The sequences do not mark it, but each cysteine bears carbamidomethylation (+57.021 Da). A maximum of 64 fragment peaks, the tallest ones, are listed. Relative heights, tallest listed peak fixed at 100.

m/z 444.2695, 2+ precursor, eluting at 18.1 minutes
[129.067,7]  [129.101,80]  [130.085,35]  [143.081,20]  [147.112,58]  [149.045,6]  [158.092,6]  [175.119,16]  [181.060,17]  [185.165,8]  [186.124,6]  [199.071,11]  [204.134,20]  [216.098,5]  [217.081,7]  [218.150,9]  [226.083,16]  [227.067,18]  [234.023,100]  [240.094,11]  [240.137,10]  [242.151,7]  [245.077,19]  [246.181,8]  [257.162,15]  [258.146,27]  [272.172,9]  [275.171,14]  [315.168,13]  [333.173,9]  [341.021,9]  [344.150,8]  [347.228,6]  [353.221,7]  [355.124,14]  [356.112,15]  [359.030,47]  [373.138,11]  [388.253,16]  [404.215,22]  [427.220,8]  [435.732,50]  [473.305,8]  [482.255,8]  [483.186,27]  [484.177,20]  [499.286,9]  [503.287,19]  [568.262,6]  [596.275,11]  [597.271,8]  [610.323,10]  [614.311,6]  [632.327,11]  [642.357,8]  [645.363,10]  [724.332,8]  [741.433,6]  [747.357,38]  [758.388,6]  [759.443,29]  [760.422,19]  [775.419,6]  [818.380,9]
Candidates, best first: {"KQKEVQK": "45%", "KNKELQK": "15%"}
Different peptides fit this precursor.
Peaks accounted for (top candidate):
[129.067,7][unknown]  [129.101,80][unknown]  [130.085,35][y1-17]  [143.081,20][unknown]  [147.112,58][y1]  [149.045,6][unknown]  [158.092,6][unknown]  [175.119,16][unknown]  [181.060,17][unknown]  [185.165,8][unknown]  [186.124,6][unknown]  [199.071,11][unknown]  [204.134,20][unknown]  [216.098,5][unknown]  [217.081,7][unknown]  [218.150,9][unknown]  [226.083,16][unknown]  [227.067,18][unknown]  [234.023,100][unknown]  [240.094,11][unknown]  [240.137,10][b2-17]  [242.151,7][unknown]  [245.077,19][unknown]  [246.181,8][unknown]  [257.162,15][b2]  [258.146,27][y2-17]  [272.172,9][unknown]  [275.171,14][y2]  [315.168,13][unknown]  [333.173,9][unknown]  [341.021,9][unknown]  [344.150,8][unknown]  [347.228,6][unknown]  [353.221,7][unknown]  [355.124,14][unknown]  [356.112,15][unknown]  [359.030,47][unknown]  [373.138,11][unknown]  [388.253,16][unknown]  [404.215,22][unknown]  [427.220,8][unknown]  [435.732,50][unknown]  [473.305,8][unknown]  [482.255,8][unknown]  [483.186,27][unknown]  [484.177,20][unknown]  [499.286,9][unknown]  [503.287,19][y4]  [568.262,6][unknown]  [596.275,11][unknown]  [597.271,8][unknown]  [610.323,10][unknown]  [614.311,6][unknown]  [632.327,11][unknown]  [642.357,8][unknown]  [645.363,10][unknown]  [724.332,8][unknown]  [741.433,6][b6]  [747.357,38][unknown]  [758.388,6][unknown]  [759.443,29][y6]  [760.422,19][unknown]  [775.419,6][unknown]  [818.380,9][unknown]

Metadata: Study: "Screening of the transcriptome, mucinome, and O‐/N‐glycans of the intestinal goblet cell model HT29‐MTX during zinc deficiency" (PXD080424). The origin of the sample is Homo sapiens. The digesting enzyme was trypsin. Data were collected with HCD fragmentation on Orbitrap Eclipse.